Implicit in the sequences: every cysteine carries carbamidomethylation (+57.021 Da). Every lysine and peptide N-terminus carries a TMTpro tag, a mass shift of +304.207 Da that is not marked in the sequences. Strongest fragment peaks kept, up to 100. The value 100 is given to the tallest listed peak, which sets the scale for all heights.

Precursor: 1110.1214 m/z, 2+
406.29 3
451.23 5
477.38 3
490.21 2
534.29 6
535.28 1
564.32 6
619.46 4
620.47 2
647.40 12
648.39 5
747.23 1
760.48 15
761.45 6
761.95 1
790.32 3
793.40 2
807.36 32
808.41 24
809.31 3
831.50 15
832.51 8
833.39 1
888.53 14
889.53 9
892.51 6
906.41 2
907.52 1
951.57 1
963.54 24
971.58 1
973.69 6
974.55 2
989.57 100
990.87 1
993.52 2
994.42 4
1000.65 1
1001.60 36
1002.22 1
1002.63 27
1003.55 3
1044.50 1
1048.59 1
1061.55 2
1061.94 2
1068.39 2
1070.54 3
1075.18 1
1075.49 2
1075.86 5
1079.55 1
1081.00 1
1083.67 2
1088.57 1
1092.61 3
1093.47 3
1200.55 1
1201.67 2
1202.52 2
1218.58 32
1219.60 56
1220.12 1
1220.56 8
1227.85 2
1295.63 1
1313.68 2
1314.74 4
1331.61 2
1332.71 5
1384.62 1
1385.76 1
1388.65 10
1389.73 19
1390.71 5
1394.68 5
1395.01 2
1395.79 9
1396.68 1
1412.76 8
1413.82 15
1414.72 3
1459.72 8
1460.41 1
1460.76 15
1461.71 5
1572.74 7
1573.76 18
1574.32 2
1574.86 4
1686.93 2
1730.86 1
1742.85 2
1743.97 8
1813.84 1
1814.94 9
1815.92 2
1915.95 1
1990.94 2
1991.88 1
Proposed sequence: TAGILAGLPQSVPGYSIDR
Match probability: 99%
Calculated monoisotopic mass: 2218.2282 Da | Intensity explained: 38% | Bonds covered: 12 of 18
Fragment assignments: 406.29 b1; 477.38 b2; 490.21 y4; 534.29 b3; 535.28 b3 M+1; 619.46 a4; 647.40 b4; 648.39 b4 M+1; 760.48 b5; 761.45 b5 M+1; 790.32 y7-NH3; 807.36 y7; 831.50 b6; 832.51 b6 M+1; 888.53 b7; 889.53 b7 M+1; 906.41 y8; 907.52 y8 M+1; 973.69 a8; 993.52 y9; 1001.60 b8; 1218.58 y11; 1314.74 y12-NH3; 1331.61 y12; 1388.65 y13; 1394.68 b12-H2O; 1395.79 b12-NH3; 1396.68 b12-NH3 M+1; 1412.76 b12; 1459.72 y14; 1572.74 y15

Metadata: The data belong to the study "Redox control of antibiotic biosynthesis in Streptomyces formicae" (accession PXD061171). Taxon: Streptomyces formicae. Sample conditions: material: whole-cell biomass; medium: SFM agar; time: 5 days growth. Digestion: trypsin. The instrument was Orbitrap Eclipse, and the fragmentation method was CID. Low-resolution MS/MS; allow 0.5 m/z on fragment masses.